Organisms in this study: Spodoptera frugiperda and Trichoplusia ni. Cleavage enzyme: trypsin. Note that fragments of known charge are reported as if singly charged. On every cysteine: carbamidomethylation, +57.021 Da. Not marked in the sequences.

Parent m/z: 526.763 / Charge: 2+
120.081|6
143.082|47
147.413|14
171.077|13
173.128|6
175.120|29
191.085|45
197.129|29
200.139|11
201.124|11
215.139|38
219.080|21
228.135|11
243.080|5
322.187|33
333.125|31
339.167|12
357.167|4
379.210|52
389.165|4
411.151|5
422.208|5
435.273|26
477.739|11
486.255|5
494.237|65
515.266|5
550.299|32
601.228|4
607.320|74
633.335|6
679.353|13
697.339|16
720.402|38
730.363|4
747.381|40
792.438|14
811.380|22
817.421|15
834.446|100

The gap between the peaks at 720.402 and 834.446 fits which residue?
Peak-to-peak difference 114.044; matches asparagine (N), residue mass 114.043.

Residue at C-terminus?
R, arginine.

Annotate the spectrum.
- 175.12: y1
- 379.21: y3
- 494.24: y4
- 607.32: y5
- 720.40: y6
- 834.45: y7
- 219.08: b2
- 333.13: b3
- 817.42: y7-NH3
- 191.09: a2
- 200.14: int(NL-CO)
- 228.14: int(NL)
- 120.08: immonium F

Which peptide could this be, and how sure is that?
SMNLIDFGR
Est. probability: 0.99

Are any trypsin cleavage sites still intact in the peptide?
No site was missed.

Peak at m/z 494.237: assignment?
The peak at m/z 494.237 is y4: the last 4 residues (DFGR), charge 1+.